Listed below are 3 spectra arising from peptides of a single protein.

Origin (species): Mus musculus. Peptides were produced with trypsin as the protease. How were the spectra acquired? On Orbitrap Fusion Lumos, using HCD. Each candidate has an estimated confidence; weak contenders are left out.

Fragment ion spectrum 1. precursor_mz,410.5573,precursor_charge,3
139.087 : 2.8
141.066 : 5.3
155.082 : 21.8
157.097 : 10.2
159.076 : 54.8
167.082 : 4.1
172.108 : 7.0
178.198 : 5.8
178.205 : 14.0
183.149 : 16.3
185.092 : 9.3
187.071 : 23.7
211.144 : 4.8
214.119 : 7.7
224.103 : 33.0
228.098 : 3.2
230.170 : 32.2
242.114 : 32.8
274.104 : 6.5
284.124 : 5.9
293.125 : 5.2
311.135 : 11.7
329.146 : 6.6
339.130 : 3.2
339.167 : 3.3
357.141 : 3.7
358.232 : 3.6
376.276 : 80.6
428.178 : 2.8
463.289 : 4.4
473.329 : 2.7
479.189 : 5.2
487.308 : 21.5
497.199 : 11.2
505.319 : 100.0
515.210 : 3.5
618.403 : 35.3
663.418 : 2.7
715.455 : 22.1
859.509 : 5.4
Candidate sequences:
1. DASPGSPLEK(tmt) [99%]
Assigned peaks:
139.087 : 2.8 [?]
141.066 : 5.3 [?]
155.082 : 21.8 [int. PG]
157.097 : 10.2 [int. SP-CO]
159.076 : 54.8 [a2]
167.082 : 4.1 [int. SP-H2O]
172.108 : 7.0 [?]
178.198 : 5.8 [?]
178.205 : 14.0 [?]
183.149 : 16.3 [int. PL-CO]
185.092 : 9.3 [int. SP]
187.071 : 23.7 [b2]
211.144 : 4.8 [int. PL]
214.119 : 7.7 [?]
224.103 : 33.0 [int. SPG-H2O]
228.098 : 3.2 [?]
230.170 : 32.2 [tag ion]
242.114 : 32.8 [int. SPG]
274.104 : 6.5 [b3]
284.124 : 5.9 [?]
293.125 : 5.2 [?]
311.135 : 11.7 [?]
329.146 : 6.6 [int. SPGS]
339.130 : 3.2 [?]
339.167 : 3.3 [int. PGSP]
357.141 : 3.7 [?]
358.232 : 3.6 [y4^2]
376.276 : 80.6 [y1]
428.178 : 2.8 [b5]
463.289 : 4.4 [?]
473.329 : 2.7 [?]
479.189 : 5.2 [?]
487.308 : 21.5 [y2-H2O]
497.199 : 11.2 [b6-H2O]
505.319 : 100.0 [y2]
515.210 : 3.5 [b6]
618.403 : 35.3 [y3]
663.418 : 2.7 [?]
715.455 : 22.1 [y4]
859.509 : 5.4 [y6]

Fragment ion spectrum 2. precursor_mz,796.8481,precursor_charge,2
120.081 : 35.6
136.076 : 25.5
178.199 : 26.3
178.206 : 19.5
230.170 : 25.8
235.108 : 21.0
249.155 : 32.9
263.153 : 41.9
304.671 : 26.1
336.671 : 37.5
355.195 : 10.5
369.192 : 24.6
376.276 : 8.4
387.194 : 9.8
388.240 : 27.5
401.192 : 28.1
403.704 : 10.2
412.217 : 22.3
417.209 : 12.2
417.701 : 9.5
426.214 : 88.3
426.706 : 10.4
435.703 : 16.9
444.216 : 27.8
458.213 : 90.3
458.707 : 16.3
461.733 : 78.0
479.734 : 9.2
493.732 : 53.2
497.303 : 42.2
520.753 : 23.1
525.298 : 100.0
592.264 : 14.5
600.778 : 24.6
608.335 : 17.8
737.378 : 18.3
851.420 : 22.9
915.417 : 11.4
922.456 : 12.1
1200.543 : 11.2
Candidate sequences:
1. (tmt)-GTHM(ox)ENAYDFY [98%]
Assigned peaks:
120.081 : 35.6 [imm. F]
136.076 : 25.5 [imm. Y]
178.199 : 26.3 [?]
178.206 : 19.5 [?]
230.170 : 25.8 [tag ion]
235.108 : 21.0 [?]
249.155 : 32.9 [?]
263.153 : 41.9 [?]
304.671 : 26.1 [?]
336.671 : 37.5 [?]
355.195 : 10.5 [?]
369.192 : 24.6 [?]
376.276 : 8.4 [?]
387.194 : 9.8 [?]
388.240 : 27.5 [b2]
401.192 : 28.1 [b5^2]
403.704 : 10.2 [?]
412.217 : 22.3 [?]
417.209 : 12.2 [?]
417.701 : 9.5 [?]
426.214 : 88.3 [?]
426.706 : 10.4 [?]
435.703 : 16.9 [?]
444.216 : 27.8 [?]
458.213 : 90.3 [b6^2]
458.707 : 16.3 [?]
461.733 : 78.0 [?]
479.734 : 9.2 [?]
493.732 : 53.2 [b7^2]
497.303 : 42.2 [a3]
520.753 : 23.1 [?]
525.298 : 100.0 [b3]
592.264 : 14.5 [?]
600.778 : 24.6 [?]
608.335 : 17.8 [b4-CH4SO]
737.378 : 18.3 [b5-CH4SO]
851.420 : 22.9 [b6-CH4SO]
915.417 : 11.4 [b6]
922.456 : 12.1 [b7-CH4SO]
1200.543 : 11.2 [b9-CH4SO]

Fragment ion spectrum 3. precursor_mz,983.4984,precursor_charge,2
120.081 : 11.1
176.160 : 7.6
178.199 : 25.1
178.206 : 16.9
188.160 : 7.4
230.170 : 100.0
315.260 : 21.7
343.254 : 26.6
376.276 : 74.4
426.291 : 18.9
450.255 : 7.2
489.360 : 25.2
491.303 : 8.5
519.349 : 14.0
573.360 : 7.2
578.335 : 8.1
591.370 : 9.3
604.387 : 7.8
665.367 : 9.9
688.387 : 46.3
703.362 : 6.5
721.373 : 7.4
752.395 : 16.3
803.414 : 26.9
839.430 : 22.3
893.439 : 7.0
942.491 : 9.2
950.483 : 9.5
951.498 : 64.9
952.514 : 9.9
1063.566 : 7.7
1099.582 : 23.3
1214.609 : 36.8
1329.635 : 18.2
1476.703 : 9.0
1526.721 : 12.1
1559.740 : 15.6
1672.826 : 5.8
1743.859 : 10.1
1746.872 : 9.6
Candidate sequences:
1. (tmt)-LM(ox)FN(deam)DFLSSSSDK(tmt) [99%]
Assigned peaks:
120.081 : 11.1 [imm. F]
176.160 : 7.6 [?]
178.199 : 25.1 [?]
178.206 : 16.9 [?]
188.160 : 7.4 [?]
230.170 : 100.0 [tag ion]
315.260 : 21.7 [a1]
343.254 : 26.6 [b1]
376.276 : 74.4 [y1]
426.291 : 18.9 [b2-CH4SO]
450.255 : 7.2 [?]
489.360 : 25.2 [?]
491.303 : 8.5 [y2]
519.349 : 14.0 [?]
573.360 : 7.2 [b3-CH4SO]
578.335 : 8.1 [y3]
591.370 : 9.3 [?]
604.387 : 7.8 [?]
665.367 : 9.9 [y4]
688.387 : 46.3 [b4-CH4SO]
703.362 : 6.5 [?]
721.373 : 7.4 [?]
752.395 : 16.3 [?]
803.414 : 26.9 [b5-CH4SO]
839.430 : 22.3 [y6]
893.439 : 7.0 [?]
942.491 : 9.2 [?]
950.483 : 9.5 [b6-CH4SO]
951.498 : 64.9 [precursor-CH4SO^2]
952.514 : 9.9 [y7]
1063.566 : 7.7 [b7-CH4SO]
1099.582 : 23.3 [y8]
1214.609 : 36.8 [?]
1329.635 : 18.2 [y10]
1476.703 : 9.0 [y11]
1526.721 : 12.1 [b12-CH4SO]
1559.740 : 15.6 [y12-CH4SO]
1672.826 : 5.8 [?]
1743.859 : 10.1 [?]
1746.872 : 9.6 [?]

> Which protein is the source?
Hydroxymethylglutaryl-CoA synthase, mitochondrial (Hmgcs2, P54869).

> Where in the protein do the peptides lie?
GTHMENAYDFY (232-242), LMFNDFLSSSSDK (315-327), DASPGSPLEK (428-437).

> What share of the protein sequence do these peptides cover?
34 of the 508 residues, or 7%.